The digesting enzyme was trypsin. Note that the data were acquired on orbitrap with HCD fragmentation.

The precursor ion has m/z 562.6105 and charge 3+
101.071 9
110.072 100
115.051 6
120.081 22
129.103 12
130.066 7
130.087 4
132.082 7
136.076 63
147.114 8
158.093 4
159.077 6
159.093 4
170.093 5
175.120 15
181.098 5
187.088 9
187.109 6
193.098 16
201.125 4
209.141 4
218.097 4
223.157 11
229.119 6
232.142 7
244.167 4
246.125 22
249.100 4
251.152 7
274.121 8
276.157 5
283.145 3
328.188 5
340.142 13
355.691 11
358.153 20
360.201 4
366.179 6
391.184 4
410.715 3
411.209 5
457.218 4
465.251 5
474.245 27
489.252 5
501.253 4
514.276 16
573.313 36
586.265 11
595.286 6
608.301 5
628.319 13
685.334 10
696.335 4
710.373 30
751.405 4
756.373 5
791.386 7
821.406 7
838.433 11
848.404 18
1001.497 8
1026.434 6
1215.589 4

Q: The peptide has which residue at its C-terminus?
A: R, that is, arginine.

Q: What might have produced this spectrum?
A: GYHLDVYQHVNNAR (prob. 0.99)

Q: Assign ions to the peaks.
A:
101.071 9 imm Q
110.072 100 imm H
115.051 6 unknown
120.081 22 unknown
129.103 12 unknown
130.066 7 unknown
130.087 4 unknown
132.082 7 unknown
136.076 63 imm Y
147.114 8 unknown
158.093 4 y1-NH3
159.077 6 unknown
159.093 4 unknown
170.093 5 unknown
175.120 15 y1
181.098 5 unknown
187.088 9 unknown
187.109 6 unknown
193.098 16 a2
201.125 4 LD-CO internal
209.141 4 unknown
218.097 4 unknown
223.157 11 HL-CO internal
229.119 6 LD internal
232.142 7 unknown
244.167 4 unknown
246.125 22 unknown
249.100 4 unknown
251.152 7 HL internal
274.121 8 unknown
276.157 5 unknown
283.145 3 unknown
328.188 5 LDV internal
340.142 13 b3-H2O
355.691 11 y6^2
358.153 20 b3
360.201 4 y3
366.179 6 HLD internal
391.184 4 unknown
410.715 3 unknown
411.209 5 y7-NH3^2
457.218 4 y4-NH3
465.251 5 HLDV internal
474.245 27 y4
489.252 5 y12^3
501.253 4 y8^2
514.276 16 unknown
573.313 36 y5
586.265 11 b5
595.286 6 unknown
608.301 5 y10^2
628.319 13 unknown
685.334 10 b6
696.335 4 unknown
710.373 30 y6
751.405 4 unknown
756.373 5 unknown
791.386 7 unknown
821.406 7 y7-NH3
838.433 11 y7
848.404 18 b7
1001.497 8 y8
1026.434 6 unknown
1215.589 4 y10